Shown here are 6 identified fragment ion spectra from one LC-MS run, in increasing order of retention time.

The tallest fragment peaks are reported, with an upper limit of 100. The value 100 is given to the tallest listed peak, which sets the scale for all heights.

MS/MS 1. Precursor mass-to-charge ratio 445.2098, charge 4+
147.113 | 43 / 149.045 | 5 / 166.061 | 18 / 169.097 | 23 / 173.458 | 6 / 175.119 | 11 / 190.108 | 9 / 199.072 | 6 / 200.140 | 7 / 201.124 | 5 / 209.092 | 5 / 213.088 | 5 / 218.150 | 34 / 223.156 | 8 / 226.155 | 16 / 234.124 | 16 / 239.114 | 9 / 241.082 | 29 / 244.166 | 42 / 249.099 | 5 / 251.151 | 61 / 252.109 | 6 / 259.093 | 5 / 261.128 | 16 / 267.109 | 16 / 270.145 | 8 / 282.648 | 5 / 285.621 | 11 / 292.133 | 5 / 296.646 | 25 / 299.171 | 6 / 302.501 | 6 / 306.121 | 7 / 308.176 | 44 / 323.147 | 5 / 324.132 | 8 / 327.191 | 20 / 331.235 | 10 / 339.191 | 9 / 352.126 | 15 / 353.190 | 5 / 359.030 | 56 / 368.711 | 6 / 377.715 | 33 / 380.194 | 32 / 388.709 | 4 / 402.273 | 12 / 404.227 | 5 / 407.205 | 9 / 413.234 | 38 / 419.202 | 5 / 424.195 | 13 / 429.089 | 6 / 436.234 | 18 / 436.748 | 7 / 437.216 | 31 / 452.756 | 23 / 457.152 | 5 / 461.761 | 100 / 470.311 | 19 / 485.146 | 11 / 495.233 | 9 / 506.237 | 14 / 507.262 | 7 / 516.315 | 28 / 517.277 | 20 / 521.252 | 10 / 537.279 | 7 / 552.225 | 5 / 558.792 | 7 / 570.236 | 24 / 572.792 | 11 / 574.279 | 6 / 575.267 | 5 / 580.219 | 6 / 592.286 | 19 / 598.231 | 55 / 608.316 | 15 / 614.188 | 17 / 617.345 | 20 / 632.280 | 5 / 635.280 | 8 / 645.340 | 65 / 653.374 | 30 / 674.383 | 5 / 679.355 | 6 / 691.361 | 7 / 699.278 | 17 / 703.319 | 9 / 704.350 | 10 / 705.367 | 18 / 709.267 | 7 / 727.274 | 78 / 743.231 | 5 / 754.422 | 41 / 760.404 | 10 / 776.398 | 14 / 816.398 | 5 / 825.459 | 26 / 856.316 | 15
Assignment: IHEGC[+58.0055]EEPATHNALAK
Assignment confidence: 0.90
Measured neutral mass: 1776.810 Da
Ions assigned: 147.113 = y1, 218.150 = y2, 331.235 = y3, 402.273 = y4, 516.315 = y5, 653.374 = y6, 327.191 = y6^2, 754.422 = y7, 377.715 = y7^2, 825.459 = y8, 413.234 = y8^2, 461.761 = y9^2, 308.176 = y9^3, 251.151 = b2, 380.194 = b3, 437.216 = b4, 598.231 = b5, 727.274 = b6, 856.316 = b7, 200.140 = y2-18, 201.124 = y2-17, 368.711 = y7-18^2, 404.227 = y8-18^2, 452.756 = y9-18^2, 517.277 = y10-18^2, 419.202 = b4-18, 580.219 = b5-18, 709.267 = b6-18, 223.156 = a2, 570.236 = a5, 699.278 = a6, 169.097 = internal-PA, 239.114 = internal-TH, 241.082 = internal-EE-18, 249.099 = internal-HE-18, 252.109 = internal-HN, 259.093 = internal-EE, 267.109 = internal-HE, 270.145 = internal-PAT, 299.171 = internal-NAL, 306.121 = internal-HEG-18, 323.147 = internal-HNA, 324.132 = internal-HEG, 407.205 = internal-PATH, 424.195 = internal-ATHN, 436.234 = internal-HNAL, 485.146 = internal-HEGC[+58.0055], 521.252 = internal-PATHN, 592.286 = internal-PATHNA

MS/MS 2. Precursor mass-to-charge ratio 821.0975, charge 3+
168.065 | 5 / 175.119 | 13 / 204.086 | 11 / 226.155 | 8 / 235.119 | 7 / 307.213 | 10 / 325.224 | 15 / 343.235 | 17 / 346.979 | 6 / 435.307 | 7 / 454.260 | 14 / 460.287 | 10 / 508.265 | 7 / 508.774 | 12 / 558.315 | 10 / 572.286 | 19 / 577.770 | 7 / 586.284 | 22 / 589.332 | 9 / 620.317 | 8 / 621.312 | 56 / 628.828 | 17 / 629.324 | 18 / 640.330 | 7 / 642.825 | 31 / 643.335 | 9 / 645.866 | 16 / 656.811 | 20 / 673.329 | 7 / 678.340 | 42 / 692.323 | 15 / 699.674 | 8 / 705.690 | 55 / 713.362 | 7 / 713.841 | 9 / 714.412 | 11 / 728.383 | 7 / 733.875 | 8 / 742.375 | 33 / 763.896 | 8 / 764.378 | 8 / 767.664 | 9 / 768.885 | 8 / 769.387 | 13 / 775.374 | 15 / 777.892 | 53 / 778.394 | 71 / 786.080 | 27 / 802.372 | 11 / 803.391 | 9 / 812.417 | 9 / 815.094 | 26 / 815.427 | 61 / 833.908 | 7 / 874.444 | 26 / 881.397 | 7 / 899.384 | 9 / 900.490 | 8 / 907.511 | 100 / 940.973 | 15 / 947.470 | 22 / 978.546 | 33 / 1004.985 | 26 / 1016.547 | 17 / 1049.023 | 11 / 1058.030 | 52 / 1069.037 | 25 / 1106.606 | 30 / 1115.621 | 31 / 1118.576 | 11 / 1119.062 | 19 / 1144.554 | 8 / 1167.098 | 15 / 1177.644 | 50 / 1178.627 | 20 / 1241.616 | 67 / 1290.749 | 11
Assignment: KPVKDFASC[+58.0055]HLAQAPNHVVVSR
Assignment confidence: 0.90
Measured neutral mass: 2460.271 Da
Ions assigned: 175.119 = y1, 460.287 = y4, 907.511 = y8, 454.260 = y8^2, 978.546 = y9, 1106.606 = y10, 1177.644 = y11, 589.332 = y11^2, 1290.749 = y12, 645.866 = y12^2, 947.470 = y17^2, 1004.985 = y18^2, 1069.037 = y19^2, 1118.576 = y20^2, 1167.098 = y21^2, 778.394 = y21^3, 226.155 = b2, 325.224 = b3, 586.284 = b10^2, 642.825 = b11^2, 678.340 = b12^2, 742.375 = b13^2, 777.892 = b14^2, 307.213 = b3-18, 435.307 = b4-18, 577.770 = b10-17^2, 768.885 = b14-18^2, 769.387 = b14-17^2, 874.444 = b16-18^2, 815.094 = prec-18^3, 815.427 = prec-17^3, 643.335 = b11^2+i, 1119.062 = y20^2+i, 1178.627 = y11+i

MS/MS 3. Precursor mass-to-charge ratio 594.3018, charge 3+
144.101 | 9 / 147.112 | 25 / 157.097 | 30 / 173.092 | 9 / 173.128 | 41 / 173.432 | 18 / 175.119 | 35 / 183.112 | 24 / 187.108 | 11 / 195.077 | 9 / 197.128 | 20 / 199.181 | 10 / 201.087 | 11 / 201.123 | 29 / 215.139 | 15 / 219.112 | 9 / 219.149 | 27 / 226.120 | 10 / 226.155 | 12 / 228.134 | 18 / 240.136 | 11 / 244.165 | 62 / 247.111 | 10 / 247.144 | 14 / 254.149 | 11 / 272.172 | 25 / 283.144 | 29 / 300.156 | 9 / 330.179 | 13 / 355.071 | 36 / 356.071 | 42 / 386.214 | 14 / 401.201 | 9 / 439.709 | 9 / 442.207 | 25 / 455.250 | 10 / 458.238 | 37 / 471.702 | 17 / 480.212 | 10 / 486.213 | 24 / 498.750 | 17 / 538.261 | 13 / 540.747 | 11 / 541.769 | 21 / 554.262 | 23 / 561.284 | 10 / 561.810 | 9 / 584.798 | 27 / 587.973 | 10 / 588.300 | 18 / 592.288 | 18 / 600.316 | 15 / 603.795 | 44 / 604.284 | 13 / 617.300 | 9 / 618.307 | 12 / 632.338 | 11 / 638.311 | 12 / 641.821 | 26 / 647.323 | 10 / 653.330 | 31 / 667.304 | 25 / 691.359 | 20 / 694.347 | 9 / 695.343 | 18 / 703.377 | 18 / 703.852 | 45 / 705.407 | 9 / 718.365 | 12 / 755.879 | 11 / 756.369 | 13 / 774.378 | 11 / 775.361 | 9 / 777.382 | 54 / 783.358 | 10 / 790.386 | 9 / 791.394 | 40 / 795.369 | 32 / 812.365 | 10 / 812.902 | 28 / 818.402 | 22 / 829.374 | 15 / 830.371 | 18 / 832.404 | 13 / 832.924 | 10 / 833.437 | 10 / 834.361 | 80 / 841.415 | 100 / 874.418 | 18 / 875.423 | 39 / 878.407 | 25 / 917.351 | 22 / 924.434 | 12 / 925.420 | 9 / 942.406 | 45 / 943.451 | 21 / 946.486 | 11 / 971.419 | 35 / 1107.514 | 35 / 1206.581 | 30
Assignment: VGAFTVVC[+58.0055]KDAEEAKR
Assignment confidence: 0.90
Protein match: Aspartate aminotransferase, mitochondrial (Got2, P05202); Organism: Mus musculus; Measured neutral mass: 1779.884 Da
Ions assigned: 175.119 = y1, 632.338 = y5, 703.377 = y6, 818.402 = y7, 946.486 = y8, 1107.514 = y9, 554.262 = y9^2, 1206.581 = y10, 603.795 = y10^2, 653.330 = y11^2, 703.852 = y12^2, 777.382 = y13^2, 812.902 = y14^2, 841.415 = y15^2, 561.284 = y15^3, 157.097 = b2, 228.134 = b3, 832.404 = y15-18^2, 458.238 = b5-18, 588.300 = prec-18^3

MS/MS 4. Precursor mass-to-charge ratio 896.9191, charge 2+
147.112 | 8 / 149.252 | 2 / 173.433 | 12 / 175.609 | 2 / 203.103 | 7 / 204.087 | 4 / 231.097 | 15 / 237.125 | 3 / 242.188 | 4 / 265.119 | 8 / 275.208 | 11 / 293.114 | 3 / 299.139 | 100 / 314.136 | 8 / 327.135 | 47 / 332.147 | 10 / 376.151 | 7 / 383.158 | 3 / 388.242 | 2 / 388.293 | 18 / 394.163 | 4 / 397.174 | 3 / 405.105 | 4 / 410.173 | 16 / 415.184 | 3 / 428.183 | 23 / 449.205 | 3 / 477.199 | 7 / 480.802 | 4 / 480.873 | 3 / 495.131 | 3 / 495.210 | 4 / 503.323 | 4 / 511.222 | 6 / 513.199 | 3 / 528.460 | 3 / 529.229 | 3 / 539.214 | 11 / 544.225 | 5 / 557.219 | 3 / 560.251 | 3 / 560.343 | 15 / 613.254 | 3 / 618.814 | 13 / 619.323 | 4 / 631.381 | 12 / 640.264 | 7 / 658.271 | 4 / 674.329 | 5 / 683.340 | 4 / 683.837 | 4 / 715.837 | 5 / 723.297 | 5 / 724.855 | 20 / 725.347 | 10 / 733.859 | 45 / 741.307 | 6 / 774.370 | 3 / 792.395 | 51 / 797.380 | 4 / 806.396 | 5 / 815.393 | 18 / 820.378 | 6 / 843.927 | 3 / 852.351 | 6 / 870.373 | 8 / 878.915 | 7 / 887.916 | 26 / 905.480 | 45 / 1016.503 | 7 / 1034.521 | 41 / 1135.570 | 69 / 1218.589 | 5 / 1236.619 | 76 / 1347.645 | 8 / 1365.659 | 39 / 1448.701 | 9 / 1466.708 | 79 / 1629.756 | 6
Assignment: YYTETTEIC[+58.0055]AGDLKK
Assignment confidence: 0.90
Measured neutral mass: 1791.824 Da
Ions assigned: 147.112 = y1, 275.208 = y2, 388.293 = y3, 503.323 = y4, 560.343 = y5, 631.381 = y6, 792.395 = y7, 905.480 = y8, 1034.521 = y9, 1135.570 = y10, 1236.619 = y11, 618.814 = y11^2, 1365.659 = y12, 683.340 = y12^2, 1466.708 = y13, 733.859 = y13^2, 1629.756 = y14, 815.393 = y14^2, 327.135 = b2, 428.183 = b3, 658.271 = b5, 1016.503 = y9-18, 1347.645 = y12-18, 674.329 = y12-18^2, 1448.701 = y13-18, 724.855 = y13-18^2, 725.347 = y13-17^2, 410.173 = b3-18, 539.214 = b4-18, 640.264 = b5-18, 741.307 = b6-18, 299.139 = a2, 887.916 = prec-18^2, 203.103 = internal-TT, 231.097 = internal-TE, 237.125 = internal-YT-28, 242.188 = internal-LK, 265.119 = internal-YT, 314.136 = internal-TET-18, 332.147 = internal-TET, 376.151 = internal-YTE-18, 394.163 = internal-YTE, 405.105 = internal-C[+58.0055]AGD, 495.210 = internal-YTET, 619.323 = y11^2+i, 683.837 = y12^2+i

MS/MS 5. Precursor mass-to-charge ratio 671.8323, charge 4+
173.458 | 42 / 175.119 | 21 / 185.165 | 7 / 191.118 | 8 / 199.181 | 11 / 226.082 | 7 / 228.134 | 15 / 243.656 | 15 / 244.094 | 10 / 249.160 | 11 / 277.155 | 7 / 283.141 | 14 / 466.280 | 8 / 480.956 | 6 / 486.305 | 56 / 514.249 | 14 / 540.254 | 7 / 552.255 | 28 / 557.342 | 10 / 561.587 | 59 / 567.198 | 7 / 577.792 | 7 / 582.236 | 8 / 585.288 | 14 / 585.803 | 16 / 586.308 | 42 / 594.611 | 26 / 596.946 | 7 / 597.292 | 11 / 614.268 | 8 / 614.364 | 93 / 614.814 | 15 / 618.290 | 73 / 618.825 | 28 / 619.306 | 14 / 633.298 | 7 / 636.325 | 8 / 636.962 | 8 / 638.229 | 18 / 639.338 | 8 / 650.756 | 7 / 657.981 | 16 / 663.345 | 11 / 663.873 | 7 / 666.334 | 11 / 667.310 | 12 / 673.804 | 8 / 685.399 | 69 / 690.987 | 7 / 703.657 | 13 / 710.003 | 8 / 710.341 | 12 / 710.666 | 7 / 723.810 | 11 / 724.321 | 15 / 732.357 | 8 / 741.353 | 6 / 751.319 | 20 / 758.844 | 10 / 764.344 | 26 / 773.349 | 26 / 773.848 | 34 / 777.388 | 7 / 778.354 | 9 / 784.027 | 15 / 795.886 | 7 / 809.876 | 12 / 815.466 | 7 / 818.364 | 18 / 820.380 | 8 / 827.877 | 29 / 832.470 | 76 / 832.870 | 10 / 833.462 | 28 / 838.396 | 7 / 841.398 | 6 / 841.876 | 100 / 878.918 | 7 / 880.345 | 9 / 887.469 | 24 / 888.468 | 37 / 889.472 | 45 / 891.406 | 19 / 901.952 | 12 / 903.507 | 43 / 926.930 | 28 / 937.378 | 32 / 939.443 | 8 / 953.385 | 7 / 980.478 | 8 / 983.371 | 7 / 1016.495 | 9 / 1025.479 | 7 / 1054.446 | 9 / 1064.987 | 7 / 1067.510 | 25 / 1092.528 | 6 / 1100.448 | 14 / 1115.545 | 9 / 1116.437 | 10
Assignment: C[+58.0055]TYRPVM[+15.9949]EGPHTVHVAFAGAPITR
Assignment confidence: 0.90
Protein match: Filamin-C (Flnc, Q8VHX6); Organism: Mus musculus; Measured neutral mass: 2683.300 Da
Ions assigned: 175.119 = y1, 486.305 = y4, 243.656 = y4^2, 557.342 = y5, 614.364 = y6, 685.399 = y7, 832.470 = y8, 903.507 = y9, 636.325 = y18^3, 582.236 = b4, 778.354 = b6, 1054.446 = b8, 723.810 = b12^2, 773.349 = b13^2, 841.876 = b14^2, 561.587 = b14^3, 891.406 = b15^2, 594.611 = b15^3, 926.930 = b16^2, 618.290 = b16^3, 667.310 = b17^3, 690.987 = b18^3, 710.003 = b19^3, 764.344 = b13-18^2, 832.870 = b14-18^2, 710.341 = b19^3+i, 710.666 = b19^3+2i, 724.321 = b12^2+i, 773.848 = b13^2+i, 833.462 = y8+i
Further peaks fit a co-eluting peptide: LYSFTVQENSR [z=2] - 277.155 = b2, 633.298 = y5, 732.357 = y6, 980.478 = y8, 1067.510 = y9

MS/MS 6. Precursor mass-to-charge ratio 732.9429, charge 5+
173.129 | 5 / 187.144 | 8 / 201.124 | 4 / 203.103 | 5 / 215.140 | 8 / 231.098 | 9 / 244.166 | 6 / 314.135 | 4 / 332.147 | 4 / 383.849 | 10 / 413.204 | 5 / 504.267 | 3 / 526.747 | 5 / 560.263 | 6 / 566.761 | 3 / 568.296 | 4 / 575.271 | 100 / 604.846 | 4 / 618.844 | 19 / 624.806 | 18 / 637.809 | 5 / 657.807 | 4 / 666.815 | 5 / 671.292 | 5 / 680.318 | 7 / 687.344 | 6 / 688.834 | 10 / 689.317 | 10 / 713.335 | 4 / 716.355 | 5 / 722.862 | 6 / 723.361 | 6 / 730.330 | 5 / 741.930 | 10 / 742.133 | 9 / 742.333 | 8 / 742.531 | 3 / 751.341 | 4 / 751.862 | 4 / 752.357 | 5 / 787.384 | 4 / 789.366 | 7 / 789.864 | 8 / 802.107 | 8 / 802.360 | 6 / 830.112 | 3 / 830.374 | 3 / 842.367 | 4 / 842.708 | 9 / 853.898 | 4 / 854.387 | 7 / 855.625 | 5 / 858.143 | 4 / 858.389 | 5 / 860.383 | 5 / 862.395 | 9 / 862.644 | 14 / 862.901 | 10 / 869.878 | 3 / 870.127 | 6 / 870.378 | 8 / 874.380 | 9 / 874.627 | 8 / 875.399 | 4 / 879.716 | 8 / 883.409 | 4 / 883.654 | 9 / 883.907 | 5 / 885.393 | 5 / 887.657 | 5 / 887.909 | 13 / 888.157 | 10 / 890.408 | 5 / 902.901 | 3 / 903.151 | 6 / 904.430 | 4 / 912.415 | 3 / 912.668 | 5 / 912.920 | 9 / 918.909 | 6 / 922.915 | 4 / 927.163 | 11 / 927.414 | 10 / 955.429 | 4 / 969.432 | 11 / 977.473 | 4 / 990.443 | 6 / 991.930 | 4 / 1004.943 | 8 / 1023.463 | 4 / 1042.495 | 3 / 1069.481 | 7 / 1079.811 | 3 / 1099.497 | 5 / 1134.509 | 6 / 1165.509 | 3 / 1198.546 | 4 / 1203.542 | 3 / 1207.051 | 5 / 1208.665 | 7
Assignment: LTLQHVNSNQC[+58.0055]LDKATEEDSQVPSIRDC[+58.0055]TGSR
Assignment confidence: 0.90
Protein match: Polypeptide N-acetylgalactosaminyltransferase 1 (Galnt1, O08912); Organism: Mus musculus; Measured neutral mass: 3659.678 Da
Ions assigned: 526.747 = y9^2, 575.271 = y10^2, 383.849 = y10^3, 624.806 = y11^2, 688.834 = y12^2, 789.864 = y14^2, 854.387 = y15^2, 918.909 = y16^2, 969.432 = y17^2, 1004.943 = y18^2, 751.341 = y20^3, 842.708 = y22^3, 885.393 = y23^3, 990.443 = y26^3, 1023.463 = y27^3, 215.140 = b2, 504.267 = b9^2, 568.296 = b10^2, 977.473 = b17^2, 1099.497 = b19^2, 1207.051 = b21^2, 566.761 = y10-17^2, 680.318 = y12-17^2, 904.430 = b16-17^2, 1134.509 = b20-17^2, 1198.546 = b21-17^2, 187.144 = a2, 173.129 = internal-SI-28, 201.124 = internal-SI, 203.103 = internal-TE-28, 231.098 = internal-TE, 730.330 = internal-PSIRDC[+58.0055]

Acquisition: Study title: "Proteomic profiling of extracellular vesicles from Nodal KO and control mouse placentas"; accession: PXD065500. Source species: Mus musculus. Sample conditions: material: placental extracellular vesicles; time: embryonic day 10.5; extract: size exclusion chromatography EVs, gel band. The digestion used trypsin. These spectra were measured on Orbitrap Fusion.